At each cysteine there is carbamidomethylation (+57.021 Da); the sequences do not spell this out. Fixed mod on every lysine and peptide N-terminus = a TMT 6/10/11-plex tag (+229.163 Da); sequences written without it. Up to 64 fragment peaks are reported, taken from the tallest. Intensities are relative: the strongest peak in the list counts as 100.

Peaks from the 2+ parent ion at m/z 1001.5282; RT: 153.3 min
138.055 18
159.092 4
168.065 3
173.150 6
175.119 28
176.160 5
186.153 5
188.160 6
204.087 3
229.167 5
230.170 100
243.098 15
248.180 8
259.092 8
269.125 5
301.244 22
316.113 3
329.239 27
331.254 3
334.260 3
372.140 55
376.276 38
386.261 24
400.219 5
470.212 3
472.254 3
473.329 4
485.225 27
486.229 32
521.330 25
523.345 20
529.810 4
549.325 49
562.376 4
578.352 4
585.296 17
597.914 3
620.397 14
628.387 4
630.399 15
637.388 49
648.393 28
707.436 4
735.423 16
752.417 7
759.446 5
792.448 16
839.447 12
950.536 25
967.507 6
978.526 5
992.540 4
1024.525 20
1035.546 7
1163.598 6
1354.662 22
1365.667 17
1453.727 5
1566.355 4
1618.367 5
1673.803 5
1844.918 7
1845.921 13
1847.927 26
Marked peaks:
mz,ion
376.276,y1 +K
523.345,y2 +F
637.388,y3 +N
752.417,y4 +D
839.447,y5 +S
967.507,y6 +Q
1024.525,y7 +G
1354.662,y10 +SGW
1453.727,y11 +V
1673.803,y13 +GY
329.239,b1 +V
386.261,b2 +G
549.325,b3 +Y
648.393,b4 +V
735.423,b5 +S
792.448,b6 +G
978.526,b7 +W
1035.546,b8 +G
1163.598,b9 +Q
1365.667,b11 +SD
301.244,a1
521.330,a3
620.397,a4
950.536,a7
159.092,imm. W
230.170,whole tag
Putative peptide: VGYVSGWGQSDNFK
Probability correct: 99%
Modifications: only the fixed ones | Theoretical neutral mass: 2001.0362 Da | Precursor error: +2.8 ppm | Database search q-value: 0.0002 | From protein: Haptoglobin-related protein (HPR, P00739) | Position in protein: 220-233 | Organism: Homo sapiens | Observed mass: 2001.042 Da

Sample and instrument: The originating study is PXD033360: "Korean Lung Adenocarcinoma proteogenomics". Source organism: Homo sapiens. Digestion: trypsin. Recorded with HCD fragmentation (instrument: Q Exactive).